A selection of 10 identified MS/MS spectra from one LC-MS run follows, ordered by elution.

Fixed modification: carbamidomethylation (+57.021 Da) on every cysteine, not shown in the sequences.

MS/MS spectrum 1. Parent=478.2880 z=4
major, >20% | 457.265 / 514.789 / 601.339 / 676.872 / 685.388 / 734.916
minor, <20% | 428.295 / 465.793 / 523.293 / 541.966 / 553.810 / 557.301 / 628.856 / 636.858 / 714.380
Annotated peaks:
457.27,y13+++
514.79,y9-NH3++
523.29,y9++
553.81,b12-H2O++
601.34,y11++
636.86,y12++
676.87,y13-NH3++
685.39,y13++
734.92,y14++
Peptide call: ISLKVPAGVDSGSRLRVR
Match confidence: good
PTMs: none; Mass error: +0.4 ppm; Bonds covered: 5 of 17; Precursor neutral mass: 1909.123 Da

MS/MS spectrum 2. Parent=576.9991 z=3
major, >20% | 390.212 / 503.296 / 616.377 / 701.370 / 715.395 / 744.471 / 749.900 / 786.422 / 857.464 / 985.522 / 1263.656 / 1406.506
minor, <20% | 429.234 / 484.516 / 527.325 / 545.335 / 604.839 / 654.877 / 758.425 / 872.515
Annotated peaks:
390.21,y4+
429.23,b9++
503.30,y5+
604.84,b12-H2O++
616.38,y6+
715.40,b7+
744.47,y7+
758.43,a8+
786.42,b8+
857.46,b9+
872.52,y8+
985.52,b10+
Peptide call: SRLPGGFAAQKIIGTGR
Match confidence: good
PTMs: none; Mass error: -2.3 ppm; Bonds covered: 7 of 16; Precursor neutral mass: 1727.975 Da

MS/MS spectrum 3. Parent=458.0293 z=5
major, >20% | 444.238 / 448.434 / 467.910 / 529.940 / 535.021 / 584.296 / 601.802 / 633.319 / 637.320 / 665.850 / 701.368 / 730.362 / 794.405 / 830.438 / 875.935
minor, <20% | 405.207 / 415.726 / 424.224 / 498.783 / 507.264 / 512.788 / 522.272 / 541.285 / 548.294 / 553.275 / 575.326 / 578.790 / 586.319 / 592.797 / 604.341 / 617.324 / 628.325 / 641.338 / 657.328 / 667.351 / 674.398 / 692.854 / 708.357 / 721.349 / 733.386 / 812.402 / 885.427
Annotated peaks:
424.22,y7++
444.24,y11+++
467.91,y12+++
529.94,y13+++
584.30,y14+++
617.32,y10++
633.32,y15+++
657.33,y11-NH3++
665.85,y11++
692.85,y12-NH3++
701.37,y12++
794.41,y13++
875.94,y14++
Peptide call: MEKFYWAPTREDRIGVCK
Match confidence: good
PTMs: only the fixed ones; Mass error: +0.7 ppm; Bonds covered: 7 of 17; Precursor neutral mass: 2285.110 Da

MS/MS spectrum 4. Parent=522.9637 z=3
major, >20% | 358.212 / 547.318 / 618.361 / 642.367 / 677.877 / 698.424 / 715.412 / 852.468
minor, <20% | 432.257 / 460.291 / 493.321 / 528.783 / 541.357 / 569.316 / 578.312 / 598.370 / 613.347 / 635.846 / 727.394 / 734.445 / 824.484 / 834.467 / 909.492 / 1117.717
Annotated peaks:
358.21,b7++
460.29,y4+
493.32,b5-H2O+
528.78,y10++
547.32,y5+
569.32,y11-H2O++
578.31,y11++
618.36,y6+
642.37,y12++
715.41,b7+
824.48,a8+
834.47,b8-H2O+
852.47,b8+
909.49,y9+
Peptide call: [Acetyl]-AGIKVFGHPASIATR
Match confidence: firm
PTMs: acetylation on the N-terminus; Mass error: +0.9 ppm; Bonds covered: 9 of 14; Precursor neutral mass: 1565.869 Da

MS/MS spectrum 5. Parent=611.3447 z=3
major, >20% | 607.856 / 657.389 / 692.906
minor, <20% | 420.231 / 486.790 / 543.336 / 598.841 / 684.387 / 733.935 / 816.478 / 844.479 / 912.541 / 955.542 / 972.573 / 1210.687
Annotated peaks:
486.79,y8++
543.34,y9++
598.84,y10-H2O++
607.86,y10++
657.39,y11++
684.39,y12-NH3++
692.91,y12++
733.94,y13-NH3++
844.48,y15++
955.54,y8-NH3+
972.57,y8+
Peptide call: GSGFVAVEIPFTPRAKR
Match confidence: good
PTMs: none; Mass error: +1.0 ppm; Bonds covered: 6 of 16; Precursor neutral mass: 1831.012 Da

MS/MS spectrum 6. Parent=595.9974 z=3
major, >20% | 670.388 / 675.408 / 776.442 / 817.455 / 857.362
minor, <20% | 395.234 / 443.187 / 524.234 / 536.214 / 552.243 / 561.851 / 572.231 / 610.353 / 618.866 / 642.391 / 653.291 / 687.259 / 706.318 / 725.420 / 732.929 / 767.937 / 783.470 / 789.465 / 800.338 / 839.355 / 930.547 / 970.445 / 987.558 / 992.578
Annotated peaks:
561.85,y9++
610.35,y10-NH3++
618.87,y10++
675.41,y11++
725.42,y5-NH3+
732.93,y12++
767.94,y13-NH3++
776.44,y13++
992.58,y8-NH3+
Peptide call: SFSDLNLGPIPKRWR
Match confidence: good
PTMs: none; Mass error: +1.0 ppm; Bonds covered: 5 of 14; Precursor neutral mass: 1784.970 Da

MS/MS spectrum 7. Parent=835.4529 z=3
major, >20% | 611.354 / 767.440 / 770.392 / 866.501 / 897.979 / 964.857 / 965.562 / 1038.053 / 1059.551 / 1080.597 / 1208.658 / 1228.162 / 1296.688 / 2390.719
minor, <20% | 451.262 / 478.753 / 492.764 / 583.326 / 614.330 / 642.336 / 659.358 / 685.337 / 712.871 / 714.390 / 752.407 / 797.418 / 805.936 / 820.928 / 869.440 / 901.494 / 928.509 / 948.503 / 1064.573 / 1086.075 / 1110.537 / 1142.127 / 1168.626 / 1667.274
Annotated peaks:
583.33,b11++
611.35,y5+
712.87,b13++
767.44,y7+
770.39,b14++
866.50,y8+
897.98,b17++
965.56,y9+
1038.05,y19++
1080.60,y10+
1208.66,y11+
1296.69,b12+
Peptide call: GIMKPRPVSQAMQDVVGVPEIPR
Match confidence: good
PTMs: none; Mass error: -1.4 ppm; Bonds covered: 9 of 22; Precursor neutral mass: 2503.337 Da

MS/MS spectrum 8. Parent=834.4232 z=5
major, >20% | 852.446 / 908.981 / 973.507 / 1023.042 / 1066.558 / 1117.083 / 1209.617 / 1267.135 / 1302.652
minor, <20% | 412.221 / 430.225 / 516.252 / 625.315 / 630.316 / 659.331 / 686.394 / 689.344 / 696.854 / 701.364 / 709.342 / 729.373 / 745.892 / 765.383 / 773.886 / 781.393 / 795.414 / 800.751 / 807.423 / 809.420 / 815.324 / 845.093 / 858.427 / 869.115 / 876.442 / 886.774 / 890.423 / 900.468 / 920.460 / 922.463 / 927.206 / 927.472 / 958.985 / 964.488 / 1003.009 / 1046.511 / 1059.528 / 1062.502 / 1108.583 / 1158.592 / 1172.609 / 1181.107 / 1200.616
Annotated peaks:
412.22,b4-H2O+
430.23,b4+
625.32,y10++
689.34,y11++
696.85,b13++
745.89,y12++
773.89,b15-H2O++
795.41,y13++
809.42,b16-H2O++
845.09,y22+++
852.45,y14++
890.42,y7-NH3+
900.47,y15-NH3++
908.98,y15++
964.49,y16-H2O++
973.51,y16++
1023.04,y17++
1059.53,b10+
1062.50,b21++
1066.56,y18++
1108.58,y19-NH3++
1117.08,y19++
1158.59,b11+
1172.61,y20-NH3++
1181.11,y20++
1200.62,y21-H2O++
1209.62,y21++
1267.14,y22++
1302.65,y23++
Peptide call: NTTLPTSKSEVFSTAADGQTSVEINVLQGEREFVRDNK
Match confidence: good
PTMs: none; Mass error: +1.8 ppm; Bonds covered: 18 of 37; Precursor neutral mass: 4167.080 Da

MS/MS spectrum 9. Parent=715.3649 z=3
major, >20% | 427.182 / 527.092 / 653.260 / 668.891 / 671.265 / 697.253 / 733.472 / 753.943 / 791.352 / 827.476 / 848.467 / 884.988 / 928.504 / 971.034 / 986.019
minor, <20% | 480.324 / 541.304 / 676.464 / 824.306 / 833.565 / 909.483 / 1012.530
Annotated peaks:
668.89,y11++
753.94,y13++
827.48,y14++
884.99,y15++
928.50,y16++
986.02,y17++
Peptide call: [Acetyl]-MDSDFGIPRELSPLQQLR
Match confidence: good
PTMs: acetylation on the N-terminus; Mass error: -0.1 ppm; Bonds covered: 6 of 17; Precursor neutral mass: 2143.073 Da

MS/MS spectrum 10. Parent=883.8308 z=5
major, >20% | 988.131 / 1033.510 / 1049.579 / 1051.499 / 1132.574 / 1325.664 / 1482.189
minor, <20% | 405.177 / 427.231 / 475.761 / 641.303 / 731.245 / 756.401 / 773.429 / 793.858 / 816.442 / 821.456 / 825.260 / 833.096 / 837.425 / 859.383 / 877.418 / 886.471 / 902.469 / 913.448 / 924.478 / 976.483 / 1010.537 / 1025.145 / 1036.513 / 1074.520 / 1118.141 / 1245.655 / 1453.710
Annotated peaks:
405.18,int(FEQ)
427.23,b8++
475.76,b9++
756.40,b7+
773.43,y6+
902.47,y7+
988.13,y24+++
1033.51,y8+
1049.58,b10+
1132.57,y9+
1245.66,y10+
Peptide call: LVNSREGPPVFEQPEMTYEKLMEYGNMLVMEQENVKR
Match confidence: good
PTMs: none; Mass error: +1.6 ppm; Bonds covered: 10 of 36; Precursor neutral mass: 4414.118 Da

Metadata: Species sampled: Arabidopsis thaliana. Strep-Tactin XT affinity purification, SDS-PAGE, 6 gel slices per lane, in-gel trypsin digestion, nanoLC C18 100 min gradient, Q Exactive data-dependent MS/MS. Sample conditions: material: rosette leaf, StrepTactin affinity eluate. The proteins underwent trypsin digestion. The experiment used Q Exactive as its mass spectrometer.